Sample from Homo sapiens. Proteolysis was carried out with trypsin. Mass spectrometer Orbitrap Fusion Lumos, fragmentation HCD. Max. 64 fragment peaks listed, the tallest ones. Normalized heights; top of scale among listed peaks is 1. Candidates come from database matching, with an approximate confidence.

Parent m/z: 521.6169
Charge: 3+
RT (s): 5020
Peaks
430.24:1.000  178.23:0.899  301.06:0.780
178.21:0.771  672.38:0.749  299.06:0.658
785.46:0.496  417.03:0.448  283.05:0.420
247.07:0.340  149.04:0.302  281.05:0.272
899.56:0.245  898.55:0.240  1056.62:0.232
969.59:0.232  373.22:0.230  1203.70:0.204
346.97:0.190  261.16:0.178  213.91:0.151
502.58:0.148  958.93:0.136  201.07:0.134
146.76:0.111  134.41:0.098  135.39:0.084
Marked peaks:
y3	373.22
y4	430.24
y5	672.38
y6	785.46
y7	898.55
y8	969.59
y9	1056.62
y10	1203.70
b2	247.07
y7 isotope	899.56
Peptide: MDLFSALIK[GG]GPTR 0.99
Calculated monoisotopic mass: 1561.8286 Da; Precursor mass error: +0.1 ppm; Share of listed intensity explained: 41%; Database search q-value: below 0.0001; From protein: (E3-independent) E2 ubiquitin-conjugating enzyme (UBE2O, Q9C0C9); Species: Homo sapiens; Precursor neutral mass: 1561.829 Da; Stretches of unproven order: M1-D2, P11-R13